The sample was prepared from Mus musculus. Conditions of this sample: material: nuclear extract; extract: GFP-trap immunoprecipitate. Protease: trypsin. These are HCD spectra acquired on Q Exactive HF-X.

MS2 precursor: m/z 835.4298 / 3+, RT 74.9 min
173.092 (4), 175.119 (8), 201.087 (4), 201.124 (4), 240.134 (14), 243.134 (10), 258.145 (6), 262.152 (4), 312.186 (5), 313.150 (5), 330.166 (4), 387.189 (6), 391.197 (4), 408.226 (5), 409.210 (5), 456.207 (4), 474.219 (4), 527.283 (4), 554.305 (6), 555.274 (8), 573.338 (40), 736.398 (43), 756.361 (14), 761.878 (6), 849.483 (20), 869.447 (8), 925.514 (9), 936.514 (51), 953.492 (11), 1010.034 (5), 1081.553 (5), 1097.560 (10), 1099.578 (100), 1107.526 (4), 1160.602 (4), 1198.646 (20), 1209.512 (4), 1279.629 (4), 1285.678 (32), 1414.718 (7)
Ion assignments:
y1 175.119
y4 554.305
y6 756.361
y7 869.447
y9 1097.560
y16^2+ 953.492
y17^2+ 1010.034
b2 201.087
b12 1279.629
b14^2+ 761.878
a2 173.092
Best match: AEGDLIHQSQSLKDLISDLEHR, fairly high
Mods: none | Theoretical neutral mass: 2503.2667 Da | Precursor error: +0.4 ppm | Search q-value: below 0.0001 | Order not shown by the fragments: A1-E2, G3-L5, H7-L12, S17-D18, L19-H21